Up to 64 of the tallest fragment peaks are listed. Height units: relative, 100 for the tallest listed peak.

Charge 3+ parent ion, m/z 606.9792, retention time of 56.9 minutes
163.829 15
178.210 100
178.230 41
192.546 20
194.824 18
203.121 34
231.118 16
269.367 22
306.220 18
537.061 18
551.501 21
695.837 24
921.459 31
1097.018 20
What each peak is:
m/z 921.46: y7+
m/z 695.84: y12++
m/z 231.12: b2+ +VM
m/z 203.12: a2+
Sequence: VMVVGPTDVGK[+114.0429]STVC[+57.0215]R
Assignment confidence: possible

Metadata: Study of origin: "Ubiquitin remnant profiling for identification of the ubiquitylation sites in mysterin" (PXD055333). Species of origin: Homo sapiens. Recorded for this sample: strain: HEK293T; material: cells; extract: K-ε-GG ubiquitin remnant peptide enrichment. Enzyme: trypsin. Mass spectrometer: Orbitrap Fusion Lumos. Fragmentation method: HCD.